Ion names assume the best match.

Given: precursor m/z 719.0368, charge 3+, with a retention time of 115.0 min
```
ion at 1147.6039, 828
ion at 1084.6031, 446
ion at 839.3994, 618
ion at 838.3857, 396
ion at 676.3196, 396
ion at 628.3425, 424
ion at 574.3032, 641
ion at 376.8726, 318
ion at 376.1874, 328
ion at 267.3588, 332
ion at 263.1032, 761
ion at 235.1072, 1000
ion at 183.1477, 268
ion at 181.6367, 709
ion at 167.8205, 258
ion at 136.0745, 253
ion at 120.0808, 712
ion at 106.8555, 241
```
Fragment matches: y10 = 1147.60, y10(2+) = 574.30, b2 = 263.10, b3 = 376.19, a2 = 235.11, F immonium = 120.08
Hits:
- DFLFGSLEVPLVNM[Oxidation]ETSLK, 60%
Precursor neutral mass: 2154.089 Da

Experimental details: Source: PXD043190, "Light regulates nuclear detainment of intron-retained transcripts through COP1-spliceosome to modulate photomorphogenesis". Species of origin: Arabidopsis thaliana. Experimental condition: genotype: DCS3 overexpression (HA tag); treatment: immunoprecipitation bait DCS3 (HA tag). Peptides were produced with trypsin as the protease. Instrument: Orbitrap Fusion, HCD.